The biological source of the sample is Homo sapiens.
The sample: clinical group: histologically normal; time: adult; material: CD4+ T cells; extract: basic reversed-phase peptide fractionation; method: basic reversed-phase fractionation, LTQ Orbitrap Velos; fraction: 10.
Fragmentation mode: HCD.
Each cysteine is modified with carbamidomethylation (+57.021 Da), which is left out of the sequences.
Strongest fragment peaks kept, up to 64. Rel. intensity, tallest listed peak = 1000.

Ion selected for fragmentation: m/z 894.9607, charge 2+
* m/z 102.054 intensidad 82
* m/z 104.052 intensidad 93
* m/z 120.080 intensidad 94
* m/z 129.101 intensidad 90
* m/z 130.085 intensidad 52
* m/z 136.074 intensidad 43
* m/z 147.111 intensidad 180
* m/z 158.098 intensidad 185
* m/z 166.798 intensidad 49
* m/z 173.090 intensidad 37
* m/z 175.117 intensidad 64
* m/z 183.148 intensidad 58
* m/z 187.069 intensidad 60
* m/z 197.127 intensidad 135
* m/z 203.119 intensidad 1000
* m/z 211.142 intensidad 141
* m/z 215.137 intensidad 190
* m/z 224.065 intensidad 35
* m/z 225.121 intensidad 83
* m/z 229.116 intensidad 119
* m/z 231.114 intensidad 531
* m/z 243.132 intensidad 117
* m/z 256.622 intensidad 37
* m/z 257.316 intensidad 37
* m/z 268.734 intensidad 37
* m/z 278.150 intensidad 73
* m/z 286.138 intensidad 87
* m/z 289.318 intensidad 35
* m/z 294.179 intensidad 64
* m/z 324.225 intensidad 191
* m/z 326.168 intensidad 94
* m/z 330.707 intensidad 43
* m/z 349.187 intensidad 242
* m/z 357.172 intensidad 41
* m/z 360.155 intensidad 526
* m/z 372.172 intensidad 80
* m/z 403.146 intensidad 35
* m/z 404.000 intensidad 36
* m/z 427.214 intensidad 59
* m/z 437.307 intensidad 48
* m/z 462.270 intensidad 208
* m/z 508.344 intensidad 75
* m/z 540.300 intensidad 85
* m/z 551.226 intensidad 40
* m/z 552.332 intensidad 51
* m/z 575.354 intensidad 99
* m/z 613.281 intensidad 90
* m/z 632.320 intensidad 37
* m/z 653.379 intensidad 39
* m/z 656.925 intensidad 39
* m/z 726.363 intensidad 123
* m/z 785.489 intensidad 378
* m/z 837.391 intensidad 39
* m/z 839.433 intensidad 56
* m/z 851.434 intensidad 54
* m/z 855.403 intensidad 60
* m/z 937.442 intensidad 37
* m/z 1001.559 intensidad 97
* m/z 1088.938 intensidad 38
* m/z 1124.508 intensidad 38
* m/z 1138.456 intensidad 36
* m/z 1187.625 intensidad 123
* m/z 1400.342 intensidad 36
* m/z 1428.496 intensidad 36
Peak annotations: y1 +K at 147.111 | y2 +M at 278.150 | y3 +A at 349.187 | y4 +I at 462.270 | y5 +L at 575.354 | y7 +PL at 785.489 | y9 +TD at 1001.559 | y11 +GE at 1187.625 | b2 +MV at 231.114 | b3 +E at 360.155 | y1-H2O at 129.101 | y1-NH3 at 130.085 | a2 at 203.119 | int. PL-CO at 183.148 | int. EG at 187.069 | int. PL at 211.142 | int. EL-CO at 215.137 | int. EL-H2O at 225.121 | int. VE at 229.116 | int. EL at 243.132 | int. PLL at 324.225 | int. DPL at 326.168 | int. ELE at 372.172 | int. TDPL at 427.214 | int. PLLI at 437.307 | int. PLLIA at 508.344 | immonium E at 102.054 | immonium M at 104.052
Leading candidate: MVELEGETDPLLIAMK
Match confidence: confident, 99%
Molecular formula: C78H133N17O26S2
Explained intensity: 72%
Backbone bonds with an ion: 10 of 15
Source protein: DNA-directed RNA polymerases I, II, and III subunit RPABC2 (POLR2F, P61218)
Protein positions: 80-95
Measured neutral mass: 1787.907 Da